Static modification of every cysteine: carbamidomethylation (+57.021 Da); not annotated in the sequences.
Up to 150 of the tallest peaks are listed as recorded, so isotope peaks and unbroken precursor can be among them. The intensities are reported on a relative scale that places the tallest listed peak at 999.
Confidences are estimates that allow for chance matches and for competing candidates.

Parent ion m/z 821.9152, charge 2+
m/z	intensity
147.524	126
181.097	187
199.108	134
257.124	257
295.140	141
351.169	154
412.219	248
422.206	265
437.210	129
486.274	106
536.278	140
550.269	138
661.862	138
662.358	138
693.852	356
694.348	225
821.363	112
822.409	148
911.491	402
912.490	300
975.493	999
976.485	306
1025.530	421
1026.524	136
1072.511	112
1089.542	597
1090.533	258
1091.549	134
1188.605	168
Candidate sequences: {"AANPTVNPNTLQAGM[+15.9949]K": 0.90}
Chemical formula: C68H115N21O24S | Precursor mass error: +0.8 ppm | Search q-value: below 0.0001 | From protein: Spore cortex lytic enzyme (BATR1942_00375, A0ABN3Z4V8) | Position in protein: 74-89 | Neutral mass: 1641.816 Da | Order not shown by the fragments: A1-N3, P4-T5, P8-L11, G14-K16
Annotation: [(181.097, "internal PT-H2O"), (199.108, "internal PT"), (257.124, "b3"), (351.169, "y3"), (412.219, "internal NPTV"), (422.206, "y4"), (437.210, "b5-H2O"), (536.278, "b6-H2O"), (550.269, "y5"), (661.862, "y13-CH4SO++"), (662.358, "y13-CH4SO++ isotope"), (693.852, "y13++"), (694.348, "y13++ isotope"), (911.491, "y9-CH4SO"), (912.490, "y9-CH4SO isotope"), (975.493, "y9"), (1072.511, "y10-NH3"), (1089.542, "y10"), (1188.605, "y11")]

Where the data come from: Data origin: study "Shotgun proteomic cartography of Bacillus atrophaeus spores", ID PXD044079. Species of origin: Bacillus atrophaeus ATCC 9372. Conditions of this sample: strain: ATCC 9372; material: spores; extract: SDS-PAGE single band, trypsin digest. Proteolysis was carried out with trypsin. Spectra from Q Exactive HF.